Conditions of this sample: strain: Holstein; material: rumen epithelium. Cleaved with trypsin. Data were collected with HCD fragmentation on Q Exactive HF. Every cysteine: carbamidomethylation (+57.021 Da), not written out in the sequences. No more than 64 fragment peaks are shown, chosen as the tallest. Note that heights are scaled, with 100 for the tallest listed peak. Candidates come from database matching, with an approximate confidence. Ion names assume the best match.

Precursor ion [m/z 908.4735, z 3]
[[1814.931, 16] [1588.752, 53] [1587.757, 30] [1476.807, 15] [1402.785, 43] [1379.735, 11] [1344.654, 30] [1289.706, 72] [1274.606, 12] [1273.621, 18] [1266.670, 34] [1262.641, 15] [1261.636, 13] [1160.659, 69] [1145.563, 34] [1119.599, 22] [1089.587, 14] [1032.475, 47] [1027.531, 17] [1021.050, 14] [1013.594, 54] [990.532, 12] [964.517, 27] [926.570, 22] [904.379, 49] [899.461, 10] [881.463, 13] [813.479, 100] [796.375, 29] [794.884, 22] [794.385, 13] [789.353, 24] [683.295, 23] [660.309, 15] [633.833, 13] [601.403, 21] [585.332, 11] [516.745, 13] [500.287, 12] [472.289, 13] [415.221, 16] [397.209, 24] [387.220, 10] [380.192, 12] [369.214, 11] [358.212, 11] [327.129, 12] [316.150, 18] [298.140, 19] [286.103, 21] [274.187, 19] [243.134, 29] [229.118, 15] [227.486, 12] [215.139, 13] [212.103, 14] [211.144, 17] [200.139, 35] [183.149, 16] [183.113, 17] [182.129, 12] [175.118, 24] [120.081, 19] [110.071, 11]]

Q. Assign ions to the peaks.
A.
110.071	imm H
120.081	imm F
175.118	y1+
274.187	y2+
286.103	b3-H2O+
358.212	int. PLF
380.192	int. IEH
500.287	y4+
516.745	y8++
633.833	b11++
660.309	y5+
683.295	b6+
789.353	y6+
794.385	y13-NH3++
794.884	y13-NH3++ isotope
796.375	b7+
899.461	y15-NH3++
904.379	y7+
964.517	y16++
1021.050	y17++
1032.475	y8+
1089.587	y18++
1119.599	b10+
1145.563	y9+
1266.670	b11+
1273.621	y10+
1344.654	y11+
1379.735	b12+
1587.757	y13-NH3+
1588.752	y13-NH3+ isotope
1814.931	y15+

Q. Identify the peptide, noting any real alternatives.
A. DSTIEHLLPLFLAQLKDECPEVR - almost certain, 99%
Another precursor seems to contribute: LDSVIEFSIPDSLLIR, charge 2, m/z 909.01; its peaks: b2+ 229.118, b3+ 316.150, y5+ 601.403, y7+ 813.479, y9+ 1013.594, y10+ 1160.659, y11+ 1289.706, y12+ 1402.785